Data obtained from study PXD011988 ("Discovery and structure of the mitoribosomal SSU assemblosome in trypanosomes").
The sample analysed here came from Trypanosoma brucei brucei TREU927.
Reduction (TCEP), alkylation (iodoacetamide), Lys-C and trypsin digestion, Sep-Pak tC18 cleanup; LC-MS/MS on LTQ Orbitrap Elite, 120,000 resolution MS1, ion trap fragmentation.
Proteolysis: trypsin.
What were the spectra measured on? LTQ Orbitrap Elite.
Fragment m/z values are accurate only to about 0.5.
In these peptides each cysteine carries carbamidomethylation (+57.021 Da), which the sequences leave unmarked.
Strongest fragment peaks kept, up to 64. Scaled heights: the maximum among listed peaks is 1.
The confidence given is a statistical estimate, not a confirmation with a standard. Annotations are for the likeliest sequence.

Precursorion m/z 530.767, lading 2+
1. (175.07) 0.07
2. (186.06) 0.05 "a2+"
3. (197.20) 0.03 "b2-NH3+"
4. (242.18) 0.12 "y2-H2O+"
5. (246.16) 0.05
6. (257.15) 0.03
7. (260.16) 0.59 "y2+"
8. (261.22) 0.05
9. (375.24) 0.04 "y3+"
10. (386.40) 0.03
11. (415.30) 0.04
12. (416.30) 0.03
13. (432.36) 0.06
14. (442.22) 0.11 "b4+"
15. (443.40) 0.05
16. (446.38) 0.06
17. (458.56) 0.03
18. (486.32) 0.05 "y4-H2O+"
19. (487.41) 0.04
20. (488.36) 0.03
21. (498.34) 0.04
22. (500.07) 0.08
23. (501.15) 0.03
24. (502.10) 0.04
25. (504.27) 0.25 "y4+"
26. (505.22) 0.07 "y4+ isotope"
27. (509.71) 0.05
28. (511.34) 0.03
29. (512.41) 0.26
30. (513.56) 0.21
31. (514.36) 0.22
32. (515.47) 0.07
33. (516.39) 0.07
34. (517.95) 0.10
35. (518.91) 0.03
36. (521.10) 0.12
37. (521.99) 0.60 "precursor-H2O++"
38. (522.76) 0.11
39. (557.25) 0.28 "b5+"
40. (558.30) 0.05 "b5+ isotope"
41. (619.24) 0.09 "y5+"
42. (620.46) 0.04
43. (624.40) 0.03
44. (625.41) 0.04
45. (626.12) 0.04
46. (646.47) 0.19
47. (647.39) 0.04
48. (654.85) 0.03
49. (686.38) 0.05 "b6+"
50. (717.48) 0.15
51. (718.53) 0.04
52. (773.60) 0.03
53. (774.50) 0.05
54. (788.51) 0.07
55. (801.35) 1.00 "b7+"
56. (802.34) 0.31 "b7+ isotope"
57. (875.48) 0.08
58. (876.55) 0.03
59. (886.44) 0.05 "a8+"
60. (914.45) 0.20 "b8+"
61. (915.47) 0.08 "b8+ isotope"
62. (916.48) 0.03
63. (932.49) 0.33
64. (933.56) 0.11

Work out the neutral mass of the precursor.
A neutral mass of 1059.519 Da follows from (m/z − 1.00728) × 2.

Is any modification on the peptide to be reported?
No.

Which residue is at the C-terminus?
Lysine (K).

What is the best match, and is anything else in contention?
GRIDDEDLK (high)

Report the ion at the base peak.
mz=801.35; ion=b7+; description=the first 7 residues (GRIDDED), charge 1+

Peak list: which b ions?
b4, b5, b6, b7 and b8.